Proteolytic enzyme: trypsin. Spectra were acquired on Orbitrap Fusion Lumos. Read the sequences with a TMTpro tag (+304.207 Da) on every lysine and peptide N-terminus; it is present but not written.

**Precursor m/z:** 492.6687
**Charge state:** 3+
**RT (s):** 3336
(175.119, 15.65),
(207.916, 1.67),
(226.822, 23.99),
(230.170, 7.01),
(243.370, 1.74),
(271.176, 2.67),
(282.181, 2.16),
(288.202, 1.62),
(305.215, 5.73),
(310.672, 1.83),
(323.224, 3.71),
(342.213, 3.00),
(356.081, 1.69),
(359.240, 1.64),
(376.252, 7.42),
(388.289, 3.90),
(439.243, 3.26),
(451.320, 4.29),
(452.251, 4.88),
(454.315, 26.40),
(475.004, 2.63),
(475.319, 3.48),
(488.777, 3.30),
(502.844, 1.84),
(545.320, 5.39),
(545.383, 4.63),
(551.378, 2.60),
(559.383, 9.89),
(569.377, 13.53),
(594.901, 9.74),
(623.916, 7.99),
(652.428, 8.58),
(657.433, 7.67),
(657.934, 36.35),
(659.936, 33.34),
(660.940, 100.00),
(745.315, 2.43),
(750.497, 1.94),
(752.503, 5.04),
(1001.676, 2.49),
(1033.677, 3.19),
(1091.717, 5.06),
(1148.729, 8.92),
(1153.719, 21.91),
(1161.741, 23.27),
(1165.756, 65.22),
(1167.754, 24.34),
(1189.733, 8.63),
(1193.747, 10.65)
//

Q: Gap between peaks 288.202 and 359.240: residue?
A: The peaks are 71.038 apart, matching alanine (A) with residue mass 71.037.

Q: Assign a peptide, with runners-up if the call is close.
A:
- AVKPIALR (confidence 99%)

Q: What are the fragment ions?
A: 454.315: b3^2, 175.119: y1, 569.377: y5, 559.383: b5^2, 594.901: b6^2, 376.252: b1, 305.215: cleaved tag, 475.319: b2, 342.213: y3-17, 271.176: y2-17, 1001.676: y6, 502.844: b4^2, 359.240: y3, 288.202: y2

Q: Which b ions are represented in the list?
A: b1, b2, b3, b4, b5 and b6.